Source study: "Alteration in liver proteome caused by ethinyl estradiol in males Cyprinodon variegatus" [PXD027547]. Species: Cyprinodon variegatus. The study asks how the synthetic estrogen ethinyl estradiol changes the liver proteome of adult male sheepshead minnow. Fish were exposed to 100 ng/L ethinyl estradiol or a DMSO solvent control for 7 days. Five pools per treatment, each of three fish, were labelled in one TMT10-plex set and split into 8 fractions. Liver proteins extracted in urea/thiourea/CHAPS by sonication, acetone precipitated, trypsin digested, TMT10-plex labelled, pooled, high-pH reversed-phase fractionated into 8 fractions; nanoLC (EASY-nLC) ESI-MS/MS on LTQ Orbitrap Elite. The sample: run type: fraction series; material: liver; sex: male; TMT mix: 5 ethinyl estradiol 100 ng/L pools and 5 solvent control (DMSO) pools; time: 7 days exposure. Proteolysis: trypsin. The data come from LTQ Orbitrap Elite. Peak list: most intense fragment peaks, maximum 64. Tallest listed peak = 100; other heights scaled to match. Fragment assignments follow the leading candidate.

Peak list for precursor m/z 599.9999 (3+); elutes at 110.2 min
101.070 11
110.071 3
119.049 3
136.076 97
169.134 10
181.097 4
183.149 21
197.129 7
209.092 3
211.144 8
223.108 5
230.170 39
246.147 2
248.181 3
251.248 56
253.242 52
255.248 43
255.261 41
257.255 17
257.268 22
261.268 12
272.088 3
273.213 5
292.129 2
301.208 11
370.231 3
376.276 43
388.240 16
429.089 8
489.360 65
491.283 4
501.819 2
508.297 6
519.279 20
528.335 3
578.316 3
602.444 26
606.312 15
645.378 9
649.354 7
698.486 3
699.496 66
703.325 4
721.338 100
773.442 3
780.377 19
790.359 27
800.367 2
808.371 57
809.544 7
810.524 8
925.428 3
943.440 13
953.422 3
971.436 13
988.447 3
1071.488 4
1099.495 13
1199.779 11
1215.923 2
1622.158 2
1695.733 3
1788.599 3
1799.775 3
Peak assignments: y1 = 376.276 | y2 = 489.360 | y3 = 602.444 | y4 = 699.496 | b1 = 301.208 | b2 = 388.240 | b3 = 519.279 | b4 = 606.312 | b5 = 721.338 | b6 = 808.371 | b7 = 971.436 | b8 = 1099.495 | y5-NH3 = 810.524 | b2-H2O = 370.231 | b5-H2O = 703.325 | b6-H2O = 790.359 | b7-H2O = 953.422 | a1 = 273.213 | a3 = 491.283 | a4 = 578.316 | a6 = 780.377 | a7 = 943.440 | internal PI-CO = 183.149 | internal PI = 211.144 | internal YQ = 292.129 | imm(Q) = 101.070 | imm(Y) = 136.076 | whole tag = 230.170
Candidates, best first:
1. (tmt)-ASMSDSYQPILK(tmt) [99%]
Elemental formula: C74[13C]8H134N16[15N]2O24S
Calculated mass: 1796.9748 Da
Error: +1.7 ppm
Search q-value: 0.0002
Neutral mass: 1796.978 Da